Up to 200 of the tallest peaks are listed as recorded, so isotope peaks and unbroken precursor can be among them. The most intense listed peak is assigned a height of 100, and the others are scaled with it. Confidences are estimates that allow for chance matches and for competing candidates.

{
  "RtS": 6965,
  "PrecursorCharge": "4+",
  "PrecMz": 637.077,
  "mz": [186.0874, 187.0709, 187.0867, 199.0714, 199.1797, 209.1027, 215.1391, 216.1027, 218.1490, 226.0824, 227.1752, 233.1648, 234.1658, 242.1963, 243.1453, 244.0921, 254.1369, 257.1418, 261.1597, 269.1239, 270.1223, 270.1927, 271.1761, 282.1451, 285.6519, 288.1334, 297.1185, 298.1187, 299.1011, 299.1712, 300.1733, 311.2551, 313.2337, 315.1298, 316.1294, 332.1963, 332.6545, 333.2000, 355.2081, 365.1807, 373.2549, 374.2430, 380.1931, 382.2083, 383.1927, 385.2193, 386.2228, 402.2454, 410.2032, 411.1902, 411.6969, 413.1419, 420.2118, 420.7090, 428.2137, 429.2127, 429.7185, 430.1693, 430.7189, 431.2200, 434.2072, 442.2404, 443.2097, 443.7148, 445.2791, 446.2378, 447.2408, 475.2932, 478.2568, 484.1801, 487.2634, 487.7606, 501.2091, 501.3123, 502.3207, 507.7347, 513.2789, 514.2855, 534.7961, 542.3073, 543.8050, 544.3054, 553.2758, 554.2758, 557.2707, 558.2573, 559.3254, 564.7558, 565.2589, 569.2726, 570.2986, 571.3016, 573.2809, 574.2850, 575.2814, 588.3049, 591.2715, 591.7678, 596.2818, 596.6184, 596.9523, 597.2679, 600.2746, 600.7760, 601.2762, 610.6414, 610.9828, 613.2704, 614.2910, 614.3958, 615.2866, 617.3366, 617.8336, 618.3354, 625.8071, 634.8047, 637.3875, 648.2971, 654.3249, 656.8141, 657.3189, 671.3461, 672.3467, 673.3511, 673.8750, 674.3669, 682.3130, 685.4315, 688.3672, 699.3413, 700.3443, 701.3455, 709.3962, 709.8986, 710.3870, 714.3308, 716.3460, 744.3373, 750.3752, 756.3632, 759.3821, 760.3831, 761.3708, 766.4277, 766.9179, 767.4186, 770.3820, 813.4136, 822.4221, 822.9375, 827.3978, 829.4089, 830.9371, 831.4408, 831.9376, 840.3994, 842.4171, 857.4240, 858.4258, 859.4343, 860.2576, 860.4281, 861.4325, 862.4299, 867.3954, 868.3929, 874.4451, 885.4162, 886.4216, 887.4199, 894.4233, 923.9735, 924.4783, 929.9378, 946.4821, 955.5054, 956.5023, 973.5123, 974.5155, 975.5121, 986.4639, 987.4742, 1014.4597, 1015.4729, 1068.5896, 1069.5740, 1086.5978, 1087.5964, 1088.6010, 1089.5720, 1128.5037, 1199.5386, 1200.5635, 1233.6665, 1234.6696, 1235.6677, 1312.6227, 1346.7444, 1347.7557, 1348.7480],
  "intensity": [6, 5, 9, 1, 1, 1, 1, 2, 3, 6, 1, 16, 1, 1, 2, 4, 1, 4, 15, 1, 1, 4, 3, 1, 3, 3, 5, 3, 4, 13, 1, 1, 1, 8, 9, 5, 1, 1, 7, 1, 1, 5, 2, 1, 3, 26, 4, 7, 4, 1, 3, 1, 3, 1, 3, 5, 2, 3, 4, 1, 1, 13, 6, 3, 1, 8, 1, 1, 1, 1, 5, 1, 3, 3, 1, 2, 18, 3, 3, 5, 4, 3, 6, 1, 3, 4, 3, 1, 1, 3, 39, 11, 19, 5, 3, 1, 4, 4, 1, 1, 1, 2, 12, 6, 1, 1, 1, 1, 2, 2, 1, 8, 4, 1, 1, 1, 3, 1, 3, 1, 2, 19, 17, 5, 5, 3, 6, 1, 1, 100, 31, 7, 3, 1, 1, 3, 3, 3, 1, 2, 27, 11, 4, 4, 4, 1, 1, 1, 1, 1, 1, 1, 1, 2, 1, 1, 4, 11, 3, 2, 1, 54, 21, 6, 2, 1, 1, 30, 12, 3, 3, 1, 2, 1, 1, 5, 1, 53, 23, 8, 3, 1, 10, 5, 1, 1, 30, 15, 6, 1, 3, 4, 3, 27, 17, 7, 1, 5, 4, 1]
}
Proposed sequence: RIDQGEWENALFILTSVMSHAK, probability 99%
Mods: none | Theoretical neutral mass: 2544.2795 Da | Intensity explained: 85% | Cleavages seen: 18 of 21 | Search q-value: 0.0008 | Source protein: 3-hydroxy-D-aspartate aldolase (bhcC, A1B8Z1) | Residues: 275-296 | Species: Paracoccus denitrificans | Order not shown by the fragments: R1-I2, S16-V17, A21-K22
Identified fragments: b6+ (699.3413); y8+ (860.4281); y9+ (973.5123); b5+ (570.2986); b6+ isotope (700.3443); b7+ (885.4162); y10+ (1086.5978); y11+ (1233.6665); y7+ (759.3821); b3+ (385.2193); y9+ isotope (974.5155); y8+ isotope (861.4325); y5+ (573.2809); a6+ (671.3461); b4+ (513.2789); y11+ isotope (1234.6696); a6+ isotope (672.3467); internal LF-CO (233.1648); y10+ isotope (1087.5964); internal LF (261.1597); internal NAL (299.1712); y4+ (442.2404); b7+ isotope (886.4216); b10++ (600.2746); b5+ isotope (571.3016); y7+ isotope (760.3831); a7+ (857.4240); b8+ (1014.4597); internal EW (316.1294); internal NALF (446.2378); internal QGE (315.1298); y9+ 2nd isotope (975.5121); y11++ (617.3366); y3+ (355.2081); b6+ 2nd isotope (701.3455); y11+ 2nd isotope (1235.6677); internal QG (186.0874); y8+ 2nd isotope (862.4299); b10++ isotope (600.7760); y10+ 2nd isotope (1088.6010); b5-NH3+ (553.2758); b7++ (443.2097); b6-NH3+ (682.3130); internal GE (187.0709); y12+ (1346.7444); internal ALF (332.1963); a5+ (542.3073); y5+ isotope (574.2850); y9++ (487.2634); y12++ (673.8750); internal LFI (374.2430); internal QGE-H2O (297.1185); y9-H2O+ (955.5054); a6+ 2nd isotope (673.3511); b2+ (270.1927); y10++ (543.8050); y14++ (766.4277); y8-H2O+ (842.4171); y11++ isotope (617.8336); y12+ isotope (1347.7557); b4++ (257.1418); b10-H2O++ (591.2715); b10+ (1199.5386); b3+ isotope (386.2228); internal DQ (244.0921); b10-H2O++ isotope (591.7678); y8++ (430.7189); a7+ isotope (858.4258); b5++ (285.6519); internal QGEW (501.2091); y2+ (218.1490); b7+ 2nd isotope (887.4199); y13++ (709.3962); internal ENAL (428.2137); b4+ isotope (514.2855); b7++ isotope (443.7148); internal WEN (430.1693); a8+ (986.4639); b9+ (1128.5037); internal EW-CO (288.1334); internal EW-H2O (298.1187); y10++ isotope (544.3054); y10-H2O++ (534.7961); a7+ 2nd isotope (859.4343); y15++ isotope (831.4408); b8++ (507.7347); y16++ isotope (924.4783); y7++ (380.1931); y16++ (923.9735); internal ALFI (445.2791); y9-H2O+ isotope (956.5023); b11+ (1312.6227); y15++ (830.9371); internal NAL isotope (300.1733); y13++ isotope (709.8986); internal IL (227.1752); b5-NH3+ isotope (554.2758); y11++ 2nd isotope (618.3354); internal NALF isotope (447.2408); b10++ 2nd isotope (601.2762); y15++ 2nd isotope (831.9376); internal LT (215.1391); internal IL-CO (199.1797); internal LF-CO isotope (234.1658); b9++ isotope (565.2589); y15-NH3++ (822.4221); y10-H2O+ (1068.5896); b9++ (564.7558); b11++ (656.8141); internal HA (209.1027); y9++ isotope (487.7606); y12+ 2nd isotope (1348.7480); b7-H2O++ (434.2072); a8+ isotope (987.4742); internal ALF isotope (333.2000); b11-NH3++ (648.2971); a2+ (242.1963); y8++ isotope (431.2200); internal FILT (475.2932); y10-NH3+ (1069.5740); y9-H2O++ (478.2568)

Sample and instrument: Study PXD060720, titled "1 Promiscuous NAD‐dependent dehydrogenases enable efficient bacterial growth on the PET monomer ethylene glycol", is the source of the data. The sample under study is from Paracoccus denitrificans SD1. The peptides result from digestion with trypsin. MS/MS on Orbitrap Exploris 480, fragmentation by HCD.